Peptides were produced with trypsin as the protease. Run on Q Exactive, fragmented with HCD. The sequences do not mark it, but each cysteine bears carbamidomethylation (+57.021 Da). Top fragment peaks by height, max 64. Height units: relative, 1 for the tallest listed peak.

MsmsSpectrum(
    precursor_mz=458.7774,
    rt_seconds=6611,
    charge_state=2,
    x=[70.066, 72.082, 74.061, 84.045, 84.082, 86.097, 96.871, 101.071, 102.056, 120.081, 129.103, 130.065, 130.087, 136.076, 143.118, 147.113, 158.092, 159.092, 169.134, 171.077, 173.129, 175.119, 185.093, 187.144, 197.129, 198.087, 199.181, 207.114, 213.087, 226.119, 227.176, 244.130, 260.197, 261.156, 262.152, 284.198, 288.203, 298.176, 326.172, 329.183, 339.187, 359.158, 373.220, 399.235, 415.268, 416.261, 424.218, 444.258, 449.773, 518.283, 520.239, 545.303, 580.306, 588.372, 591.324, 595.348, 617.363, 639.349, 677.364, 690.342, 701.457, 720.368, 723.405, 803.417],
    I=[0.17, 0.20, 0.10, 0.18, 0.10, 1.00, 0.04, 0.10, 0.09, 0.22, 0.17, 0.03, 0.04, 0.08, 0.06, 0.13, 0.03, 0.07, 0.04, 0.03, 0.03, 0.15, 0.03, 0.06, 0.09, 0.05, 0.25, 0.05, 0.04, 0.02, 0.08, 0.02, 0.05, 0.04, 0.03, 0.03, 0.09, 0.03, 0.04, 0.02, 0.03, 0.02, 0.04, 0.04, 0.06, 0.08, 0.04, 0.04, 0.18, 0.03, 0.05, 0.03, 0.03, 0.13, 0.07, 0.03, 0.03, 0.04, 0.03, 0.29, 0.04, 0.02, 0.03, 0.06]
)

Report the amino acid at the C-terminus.
K, that is, lysine.

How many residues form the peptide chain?
Length: 9 residues.

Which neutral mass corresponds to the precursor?
915.540 Da, from (m/z − 1.00728) × 2.

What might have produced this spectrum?
- QSIGSALLK - 99%

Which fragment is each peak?
Q-NH3 immonium at 84.045, K-NH3 immonium at 84.082, L/I immonium at 86.097, a1 at 101.071, y1-H2O at 129.103, y1-NH3 at 130.087, y1 at 147.113, b2-H2O at 198.087, y2 at 260.197, b3 at 329.183, precursor-H2O²⁺ at 449.773, y6 at 588.372, b7-H2O at 639.349, y7 at 701.457

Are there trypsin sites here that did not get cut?
No missed sites.

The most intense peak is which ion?
The signal at m/z 86.097 is annotated L/I immonium: the immonium ion of leucine or isoleucine.

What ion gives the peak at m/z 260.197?
mz=260.197; ion=y2; description=the last 2 residues (LK), charge 1+